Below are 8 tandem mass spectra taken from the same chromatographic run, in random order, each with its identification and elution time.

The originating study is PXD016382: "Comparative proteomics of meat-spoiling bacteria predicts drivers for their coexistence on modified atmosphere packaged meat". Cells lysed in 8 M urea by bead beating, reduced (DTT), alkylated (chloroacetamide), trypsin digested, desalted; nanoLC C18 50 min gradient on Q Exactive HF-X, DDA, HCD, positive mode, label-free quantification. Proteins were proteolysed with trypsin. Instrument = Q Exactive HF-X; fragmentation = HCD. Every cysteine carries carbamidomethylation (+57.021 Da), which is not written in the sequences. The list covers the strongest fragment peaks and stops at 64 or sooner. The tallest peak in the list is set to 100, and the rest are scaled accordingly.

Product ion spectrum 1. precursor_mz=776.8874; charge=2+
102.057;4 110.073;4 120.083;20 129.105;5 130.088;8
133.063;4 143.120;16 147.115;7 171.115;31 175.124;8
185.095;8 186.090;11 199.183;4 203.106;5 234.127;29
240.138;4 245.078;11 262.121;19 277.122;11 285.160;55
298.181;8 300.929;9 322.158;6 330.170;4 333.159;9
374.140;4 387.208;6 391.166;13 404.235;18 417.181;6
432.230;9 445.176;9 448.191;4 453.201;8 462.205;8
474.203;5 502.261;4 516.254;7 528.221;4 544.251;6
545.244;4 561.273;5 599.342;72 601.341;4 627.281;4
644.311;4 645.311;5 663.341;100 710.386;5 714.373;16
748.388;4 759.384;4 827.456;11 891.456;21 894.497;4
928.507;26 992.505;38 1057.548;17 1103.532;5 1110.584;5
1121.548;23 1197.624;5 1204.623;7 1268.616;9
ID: VANFETLDPLMM(ox)R - 95% / VANFETLDPLM(ox)MR - 5%
Positional isomers that this scan does not fully resolve.
Ion assignments under the best match:
102.057;4(Imm-E) 110.073;4(unassigned) 120.083;20(Imm-F) 129.105;5(unassigned) 130.088;8(unassigned)
133.063;4(unassigned) 143.120;16(a2) 147.115;7(unassigned) 171.115;31(b2) 175.124;8(unassigned)
185.095;8(unassigned) 186.090;11(int. AN) 199.183;4(unassigned) 203.106;5(unassigned) 234.127;29(int. NF-CO)
240.138;4(unassigned) 245.078;11(unassigned) 262.121;19(int. NF) 277.122;11(int. FE) 285.160;55(b3)
298.181;8(unassigned) 300.929;9(unassigned) 322.158;6(y2) 330.170;4(int. TLD) 333.159;9(int. ANF)
374.140;4(unassigned) 387.208;6(unassigned) 391.166;13(int. NFE) 404.235;18(a4) 417.181;6(unassigned)
432.230;9(b4) 445.176;9(unassigned) 448.191;4(unassigned) 453.201;8(y3) 462.205;8(int. ANFE)
474.203;5(unassigned) 502.261;4(unassigned) 516.254;7(unassigned) 528.221;4(unassigned) 544.251;6(b5-NH3)
545.244;4(unassigned) 561.273;5(b5) 599.342;72(y5-CH4SO) 601.341;4(unassigned) 627.281;4(unassigned)
644.311;4(b6-H2O) 645.311;5(unassigned) 663.341;100(y5) 710.386;5(unassigned) 714.373;16(y6-CH4SO)
748.388;4(unassigned) 759.384;4(unassigned) 827.456;11(y7-CH4SO) 891.456;21(y7) 894.497;4(unassigned)
928.507;26(y8-CH4SO) 992.505;38(y8) 1057.548;17(y9-CH4SO) 1103.532;5(y9-H2O) 1110.584;5(unassigned)
1121.548;23(y9) 1197.624;5(unassigned) 1204.623;7(y10-CH4SO) 1268.616;9(y10)
Elution time: 55.7 minutes

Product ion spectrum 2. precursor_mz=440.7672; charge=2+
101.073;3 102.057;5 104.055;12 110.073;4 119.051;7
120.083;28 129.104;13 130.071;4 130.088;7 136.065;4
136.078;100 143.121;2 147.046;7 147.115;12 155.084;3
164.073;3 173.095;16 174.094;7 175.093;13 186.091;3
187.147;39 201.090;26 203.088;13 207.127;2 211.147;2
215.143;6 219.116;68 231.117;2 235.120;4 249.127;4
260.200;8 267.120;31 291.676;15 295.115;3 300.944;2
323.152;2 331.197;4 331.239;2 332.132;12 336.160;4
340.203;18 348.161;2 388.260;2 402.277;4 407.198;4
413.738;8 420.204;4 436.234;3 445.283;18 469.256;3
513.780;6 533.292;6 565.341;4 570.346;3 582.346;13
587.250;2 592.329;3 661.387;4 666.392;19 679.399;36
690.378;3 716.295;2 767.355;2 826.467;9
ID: TLTYAALK - 99%
Ion assignments:
101.073;3(unassigned) 102.057;5(unassigned) 104.055;12(unassigned) 110.073;4(unassigned) 119.051;7(unassigned)
120.083;28(unassigned) 129.104;13(y1-H2O) 130.071;4(unassigned) 130.088;7(y1-NH3) 136.065;4(unassigned)
136.078;100(Imm-Y) 143.121;2(unassigned) 147.046;7(unassigned) 147.115;12(y1) 155.084;3(unassigned)
164.073;3(unassigned) 173.095;16(unassigned) 174.094;7(unassigned) 175.093;13(unassigned) 186.091;3(unassigned)
187.147;39(a2) 201.090;26(unassigned) 203.088;13(unassigned) 207.127;2(unassigned) 211.147;2(unassigned)
215.143;6(b2) 219.116;68(unassigned) 231.117;2(unassigned) 235.120;4(unassigned) 249.127;4(unassigned)
260.200;8(y2) 267.120;31(unassigned) 291.676;15(unassigned) 295.115;3(unassigned) 300.944;2(unassigned)
323.152;2(unassigned) 331.197;4(unassigned) 331.239;2(y3) 332.132;12(unassigned) 336.160;4(int. TYA)
340.203;18(unassigned) 348.161;2(unassigned) 388.260;2(unassigned) 402.277;4(y4) 407.198;4(int. TYAA)
413.738;8(unassigned) 420.204;4(unassigned) 436.234;3(unassigned) 445.283;18(unassigned) 469.256;3(unassigned)
513.780;6(unassigned) 533.292;6(unassigned) 565.341;4(y5) 570.346;3(unassigned) 582.346;13(unassigned)
587.250;2(unassigned) 592.329;3(unassigned) 661.387;4(unassigned) 666.392;19(y6) 679.399;36(unassigned)
690.378;3(unassigned) 716.295;2(unassigned) 767.355;2(unassigned) 826.467;9(unassigned)
Probable second peptide in the scan: YMAEFPHGQLK/3 at m/z 440.89, with 295.115 [b2]; 388.260 [y3]; 445.283 [y4]; 582.346 [y5]; 679.399 [y6]; 826.467 [y7]
Elution time: 39.6 minutes

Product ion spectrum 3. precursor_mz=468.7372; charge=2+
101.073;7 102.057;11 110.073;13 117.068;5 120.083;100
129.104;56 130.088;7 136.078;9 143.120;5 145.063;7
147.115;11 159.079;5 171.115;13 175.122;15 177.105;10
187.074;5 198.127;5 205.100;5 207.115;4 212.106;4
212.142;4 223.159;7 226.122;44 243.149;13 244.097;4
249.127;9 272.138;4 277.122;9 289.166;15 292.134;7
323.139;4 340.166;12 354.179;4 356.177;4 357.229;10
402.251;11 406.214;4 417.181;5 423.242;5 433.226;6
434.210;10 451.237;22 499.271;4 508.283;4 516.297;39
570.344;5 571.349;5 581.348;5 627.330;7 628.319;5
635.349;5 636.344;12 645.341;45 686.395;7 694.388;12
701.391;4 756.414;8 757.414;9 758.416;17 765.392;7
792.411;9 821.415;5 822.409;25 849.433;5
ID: SGFENINR - 99%
Ion assignments:
101.073;7(unassigned) 102.057;11(Imm-E) 110.073;13(unassigned) 117.068;5(a2) 120.083;100(Imm-F)
129.104;56(unassigned) 130.088;7(unassigned) 136.078;9(unassigned) 143.120;5(unassigned) 145.063;7(b2)
147.115;11(unassigned) 159.079;5(unassigned) 171.115;13(unassigned) 175.122;15(y1) 177.105;10(unassigned)
187.074;5(unassigned) 198.127;5(unassigned) 205.100;5(unassigned) 207.115;4(unassigned) 212.106;4(unassigned)
212.142;4(unassigned) 223.159;7(unassigned) 226.122;44(unassigned) 243.149;13(unassigned) 244.097;4(unassigned)
249.127;9(unassigned) 272.138;4(y2-NH3) 277.122;9(unassigned) 289.166;15(y2) 292.134;7(b3)
323.139;4(unassigned) 340.166;12(unassigned) 354.179;4(unassigned) 356.177;4(unassigned) 357.229;10(unassigned)
402.251;11(y3) 406.214;4(unassigned) 417.181;5(unassigned) 423.242;5(unassigned) 433.226;6(unassigned)
434.210;10(unassigned) 451.237;22(unassigned) 499.271;4(y4-NH3) 508.283;4(unassigned) 516.297;39(y4)
570.344;5(unassigned) 571.349;5(unassigned) 581.348;5(unassigned) 627.330;7(y5-H2O) 628.319;5(y5-NH3)
635.349;5(unassigned) 636.344;12(unassigned) 645.341;45(y5) 686.395;7(unassigned) 694.388;12(unassigned)
701.391;4(unassigned) 756.414;8(unassigned) 757.414;9(unassigned) 758.416;17(unassigned) 765.392;7(unassigned)
792.411;9(y6) 821.415;5(unassigned) 822.409;25(unassigned) 849.433;5(y7)
Elution time: 31.9 minutes

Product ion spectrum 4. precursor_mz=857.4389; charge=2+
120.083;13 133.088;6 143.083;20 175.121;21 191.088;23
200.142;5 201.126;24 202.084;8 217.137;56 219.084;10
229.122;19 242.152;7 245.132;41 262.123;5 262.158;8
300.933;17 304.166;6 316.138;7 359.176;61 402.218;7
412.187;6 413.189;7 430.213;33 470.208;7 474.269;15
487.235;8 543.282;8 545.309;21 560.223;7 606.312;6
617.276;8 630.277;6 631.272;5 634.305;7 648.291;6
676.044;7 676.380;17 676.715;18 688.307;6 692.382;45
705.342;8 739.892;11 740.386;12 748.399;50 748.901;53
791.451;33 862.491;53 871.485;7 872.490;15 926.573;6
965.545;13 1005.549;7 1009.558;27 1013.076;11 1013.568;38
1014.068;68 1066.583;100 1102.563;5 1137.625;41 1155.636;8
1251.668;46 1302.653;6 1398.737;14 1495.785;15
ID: SMPFNAGFAVFAGLER - 99%
Ion assignments:
120.083;13(Imm-F) 133.088;6(unassigned) 143.083;20(unassigned) 175.121;21(y1) 191.088;23(a2)
200.142;5(unassigned) 201.126;24(unassigned) 202.084;8(unassigned) 217.137;56(int. PF-CO) 219.084;10(b2)
229.122;19(unassigned) 242.152;7(int. AGL) 245.132;41(int. PF) 262.123;5(int. FN) 262.158;8(unassigned)
300.933;17(unassigned) 304.166;6(y2) 316.138;7(b3) 359.176;61(int. PFN) 402.218;7(unassigned)
412.187;6(unassigned) 413.189;7(unassigned) 430.213;33(int. PFNA) 470.208;7(unassigned) 474.269;15(y4)
487.235;8(int. PFNAG) 543.282;8(unassigned) 545.309;21(y5) 560.223;7(b5-NH3) 606.312;6(unassigned)
617.276;8(unassigned) 630.277;6(b6-H2O) 631.272;5(unassigned) 634.305;7(int. PFNAGF) 648.291;6(b6)
676.044;7(unassigned) 676.380;17(unassigned) 676.715;18(unassigned) 688.307;6(unassigned) 692.382;45(y6)
705.342;8(unassigned) 739.892;11(y14-NH3++) 740.386;12(unassigned) 748.399;50(y14++) 748.901;53(y14++ M+1)
791.451;33(y7) 862.491;53(y8) 871.485;7(unassigned) 872.490;15(unassigned) 926.573;6(unassigned)
965.545;13(unassigned) 1005.549;7(unassigned) 1009.558;27(y9) 1013.076;11(unassigned) 1013.568;38(unassigned)
1014.068;68(unassigned) 1066.583;100(y10) 1102.563;5(unassigned) 1137.625;41(y11) 1155.636;8(unassigned)
1251.668;46(y12) 1302.653;6(unassigned) 1398.737;14(y13) 1495.785;15(y14)
Elution time: 64.7 minutes

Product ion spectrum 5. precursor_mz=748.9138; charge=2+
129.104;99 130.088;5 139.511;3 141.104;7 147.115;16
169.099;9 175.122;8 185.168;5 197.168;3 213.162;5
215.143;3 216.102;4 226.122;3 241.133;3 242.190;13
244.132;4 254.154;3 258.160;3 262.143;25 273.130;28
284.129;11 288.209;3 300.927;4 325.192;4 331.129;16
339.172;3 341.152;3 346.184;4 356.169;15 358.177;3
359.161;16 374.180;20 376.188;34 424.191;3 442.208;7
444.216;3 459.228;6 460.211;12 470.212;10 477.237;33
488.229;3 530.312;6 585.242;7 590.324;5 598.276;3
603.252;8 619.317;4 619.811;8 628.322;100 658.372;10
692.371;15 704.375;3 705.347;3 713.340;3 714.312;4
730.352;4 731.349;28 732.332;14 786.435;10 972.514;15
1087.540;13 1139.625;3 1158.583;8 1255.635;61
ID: IKPADWQQNQLR - 99%
Ion assignments:
129.104;99(unassigned) 130.088;5(unassigned) 139.511;3(unassigned) 141.104;7(unassigned) 147.115;16(unassigned)
169.099;9(unassigned) 175.122;8(y1) 185.168;5(unassigned) 197.168;3(unassigned) 213.162;5(unassigned)
215.143;3(unassigned) 216.102;4(unassigned) 226.122;3(unassigned) 241.133;3(unassigned) 242.190;13(b2)
244.132;4(unassigned) 254.154;3(unassigned) 258.160;3(unassigned) 262.143;25(unassigned) 273.130;28(unassigned)
284.129;11(int. PAD) 288.209;3(y2) 300.927;4(unassigned) 325.192;4(unassigned) 331.129;16(unassigned)
339.172;3(unassigned) 341.152;3(unassigned) 346.184;4(unassigned) 356.169;15(unassigned) 358.177;3(unassigned)
359.161;16(unassigned) 374.180;20(unassigned) 376.188;34(unassigned) 424.191;3(unassigned) 442.208;7(unassigned)
444.216;3(unassigned) 459.228;6(unassigned) 460.211;12(unassigned) 470.212;10(int. PADW) 477.237;33(unassigned)
488.229;3(unassigned) 530.312;6(y4) 585.242;7(unassigned) 590.324;5(unassigned) 598.276;3(unassigned)
603.252;8(unassigned) 619.317;4(y10-H2O++) 619.811;8(y10-NH3++) 628.322;100(y10++) 658.372;10(y5)
692.371;15(y11++) 704.375;3(unassigned) 705.347;3(unassigned) 713.340;3(unassigned) 714.312;4(unassigned)
730.352;4(unassigned) 731.349;28(unassigned) 732.332;14(unassigned) 786.435;10(y6) 972.514;15(y7)
1087.540;13(y8) 1139.625;3(unassigned) 1158.583;8(y9) 1255.635;61(y10)
Elution time: 35.9 minutes

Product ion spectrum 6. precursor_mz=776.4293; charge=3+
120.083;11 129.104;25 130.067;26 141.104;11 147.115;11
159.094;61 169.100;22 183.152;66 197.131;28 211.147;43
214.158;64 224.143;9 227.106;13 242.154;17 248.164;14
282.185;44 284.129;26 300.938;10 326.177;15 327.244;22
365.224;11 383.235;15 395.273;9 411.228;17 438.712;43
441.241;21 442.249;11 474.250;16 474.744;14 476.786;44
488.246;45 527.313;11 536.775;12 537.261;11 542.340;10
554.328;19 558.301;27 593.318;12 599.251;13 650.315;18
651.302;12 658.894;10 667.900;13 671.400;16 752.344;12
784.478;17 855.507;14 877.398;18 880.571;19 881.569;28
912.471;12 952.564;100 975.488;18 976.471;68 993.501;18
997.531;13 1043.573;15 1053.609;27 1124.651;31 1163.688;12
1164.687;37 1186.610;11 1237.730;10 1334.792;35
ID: QIAAM(ox)HPEVPLATPALLFYTK - 99%
Ion assignments:
120.083;11(Imm-F) 129.104;25(y1-H2O) 130.067;26(unassigned) 141.104;11(int. PA-CO) 147.115;11(y1)
159.094;61(unassigned) 169.100;22(int. PA) 183.152;66(int. PL-CO) 197.131;28(int. VP) 211.147;43(int. PL)
214.158;64(a2) 224.143;9(b2-H2O) 227.106;13(int. PE) 242.154;17(b2) 248.164;14(y2)
282.185;44(int. PLA) 284.129;26(unassigned) 300.938;10(unassigned) 326.177;15(int. PEV) 327.244;22(unassigned)
365.224;11(unassigned) 383.235;15(int. PLAT) 395.273;9(int. PALL) 411.228;17(y3) 438.712;43(b8-H2O++)
441.241;21(unassigned) 442.249;11(unassigned) 474.250;16(unassigned) 474.744;14(unassigned) 476.786;44(y8++)
488.246;45(b9-H2O++) 527.313;11(y9++) 536.775;12(b10-H2O++) 537.261;11(b10-NH3++) 542.340;10(int. PALLF)
554.328;19(unassigned) 558.301;27(y4) 593.318;12(b11-H2O++) 599.251;13(unassigned) 650.315;18(b6-H2O)
651.302;12(b6-NH3) 658.894;10(y12-H2O++) 667.900;13(y12++) 671.400;16(unassigned) 752.344;12(unassigned)
784.478;17(y6) 855.507;14(y7) 877.398;18(b8-NH3) 880.571;19(unassigned) 881.569;28(unassigned)
912.471;12(unassigned) 952.564;100(y8) 975.488;18(b9-H2O) 976.471;68(b9-NH3) 993.501;18(b9)
997.531;13(unassigned) 1043.573;15(y19++) 1053.609;27(y9) 1124.651;31(y10) 1163.688;12(unassigned)
1164.687;37(unassigned) 1186.610;11(b11-NH3) 1237.730;10(y11) 1334.792;35(y12)
Elution time: 58.7 minutes

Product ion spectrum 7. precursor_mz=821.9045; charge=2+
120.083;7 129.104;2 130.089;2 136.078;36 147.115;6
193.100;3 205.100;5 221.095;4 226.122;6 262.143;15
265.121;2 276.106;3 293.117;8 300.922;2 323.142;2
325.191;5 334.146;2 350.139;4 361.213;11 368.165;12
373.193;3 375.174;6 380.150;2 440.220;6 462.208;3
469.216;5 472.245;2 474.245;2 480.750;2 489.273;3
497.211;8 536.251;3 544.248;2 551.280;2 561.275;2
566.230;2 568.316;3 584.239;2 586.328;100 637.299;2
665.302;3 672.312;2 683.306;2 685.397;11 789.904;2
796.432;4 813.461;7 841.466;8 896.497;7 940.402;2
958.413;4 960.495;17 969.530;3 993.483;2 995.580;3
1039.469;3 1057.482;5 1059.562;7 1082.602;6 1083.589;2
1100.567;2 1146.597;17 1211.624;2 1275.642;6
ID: FGYESVM(ox)QVPQVDK - 99%
Ion assignments:
120.083;7(Imm-F) 129.104;2(y1-H2O) 130.089;2(y1-NH3) 136.078;36(Imm-Y) 147.115;6(y1)
193.100;3(int. GY-CO) 205.100;5(b2) 221.095;4(int. GY) 226.122;6(int. PQ) 262.143;15(y2)
265.121;2(int. YE-CO) 276.106;3(int. M(ox)Q) 293.117;8(int. YE) 300.922;2(unassigned) 323.142;2(unassigned)
325.191;5(int. QVP) 334.146;2(int. SVM(ox)) 350.139;4(int. GYE) 361.213;11(y3) 368.165;12(b3)
373.193;3(unassigned) 375.174;6(int. VM(ox)Q) 380.150;2(int. YES) 440.220;6(int. PQVD) 462.208;3(int. SVM(ox)Q)
469.216;5(a4) 472.245;2(y4-NH3) 474.245;2(int. VM(ox)QV) 480.750;2(y8++) 489.273;3(y4)
497.211;8(b4) 536.251;3(unassigned) 544.248;2(unassigned) 551.280;2(unassigned) 561.275;2(unassigned)
566.230;2(b5-H2O) 568.316;3(y5-H2O) 584.239;2(b5) 586.328;100(y5) 637.299;2(unassigned)
665.302;3(b6-H2O) 672.312;2(unassigned) 683.306;2(unassigned) 685.397;11(y6) 789.904;2(parent-CH4SO++)
796.432;4(y7-NH3) 813.461;7(y7) 841.466;8(unassigned) 896.497;7(y8-CH4SO) 940.402;2(b8-H2O)
958.413;4(b8) 960.495;17(y8) 969.530;3(unassigned) 993.483;2(b9-CH4SO) 995.580;3(unassigned)
1039.469;3(b9-H2O) 1057.482;5(b9) 1059.562;7(y9) 1082.602;6(y10-CH4SO) 1083.589;2(unassigned)
1100.567;2(unassigned) 1146.597;17(y10) 1211.624;2(unassigned) 1275.642;6(y11)
Elution time: 43.5 minutes

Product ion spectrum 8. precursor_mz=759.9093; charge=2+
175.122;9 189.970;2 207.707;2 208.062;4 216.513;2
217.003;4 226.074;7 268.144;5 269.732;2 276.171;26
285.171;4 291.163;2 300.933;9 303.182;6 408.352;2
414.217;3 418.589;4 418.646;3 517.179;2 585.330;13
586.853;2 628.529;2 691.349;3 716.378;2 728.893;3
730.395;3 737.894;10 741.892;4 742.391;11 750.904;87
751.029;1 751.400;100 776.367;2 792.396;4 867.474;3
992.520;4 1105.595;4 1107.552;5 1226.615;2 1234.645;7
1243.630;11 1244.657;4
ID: QREITVTGTQETR - 99%
Ion assignments:
175.122;9(y1) 189.970;2(unassigned) 207.707;2(unassigned) 208.062;4(unassigned) 216.513;2(unassigned)
217.003;4(unassigned) 226.074;7(unassigned) 268.144;5(b2-NH3) 269.732;2(unassigned) 276.171;26(y2)
285.171;4(b2) 291.163;2(unassigned) 300.933;9(unassigned) 303.182;6(unassigned) 408.352;2(unassigned)
414.217;3(b3) 418.589;4(unassigned) 418.646;3(unassigned) 517.179;2(unassigned) 585.330;13(unassigned)
586.853;2(unassigned) 628.529;2(unassigned) 691.349;3(y6) 716.378;2(unassigned) 728.893;3(unassigned)
730.395;3(unassigned) 737.894;10(unassigned) 741.892;4(unassigned) 742.391;11(unassigned) 750.904;87(parent-H2O++)
751.029;1(unassigned) 751.400;100(parent-NH3++) 776.367;2(unassigned) 792.396;4(y7) 867.474;3(b8-H2O)
992.520;4(y9) 1105.595;4(y10) 1107.552;5(unassigned) 1226.615;2(b11-NH3) 1234.645;7(y11)
1243.630;11(b11) 1244.657;4(unassigned)
Elution time: 28.2 minutes